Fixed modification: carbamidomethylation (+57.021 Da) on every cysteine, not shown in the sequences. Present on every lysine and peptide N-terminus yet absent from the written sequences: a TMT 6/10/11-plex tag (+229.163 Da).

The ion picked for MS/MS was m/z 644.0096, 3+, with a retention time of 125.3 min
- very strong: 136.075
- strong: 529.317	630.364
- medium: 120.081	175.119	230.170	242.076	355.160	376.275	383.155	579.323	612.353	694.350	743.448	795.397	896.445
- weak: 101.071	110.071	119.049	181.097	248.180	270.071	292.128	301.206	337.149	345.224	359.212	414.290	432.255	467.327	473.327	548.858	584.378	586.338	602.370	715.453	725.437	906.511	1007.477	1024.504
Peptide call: AIDTIYQTTDFSGIR 99%
Modifications: only the fixed ones; Calculated monoisotopic mass: 1929.0046 Da; Error: +1.2 ppm; Cleavages seen: 13 of 14; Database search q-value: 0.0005; From protein: Disintegrin and metalloproteinase domain-containing protein 10 (Adam10, O35598); Organism: Mus musculus; Order taken from the database: G13-I14
Marked peaks: Imm-Q = 101.07 | Imm-F = 120.08 | Imm-Y = 136.08 | y1 = 175.12 | whole tag = 230.17 | int(YQ) = 292.13 | b1 = 301.21 | y3 = 345.22 | b2 = 414.29 | y4 = 432.26 | b3 = 529.32 | y5 = 579.32 | a4 = 602.37 | b4-H2O = 612.35 | b4 = 630.36 | y6 = 694.35 | a5 = 715.45 | b5-H2O = 725.44 | b5 = 743.45 | y7 = 795.40 | y8 = 896.45 | b6 = 906.51 | y9-NH3 = 1007.48 | y9 = 1024.50

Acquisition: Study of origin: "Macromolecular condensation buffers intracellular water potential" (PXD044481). The sample is from Mus musculus. Experimental condition: material: primary lung fibroblasts; tmt channels: control, hypoosmotic, hyperosmotic, low temperature, high temperature (duplicates) mixed in one run. Digestion enzyme: trypsin. Note that the data were acquired on Q Exactive with HCD fragmentation.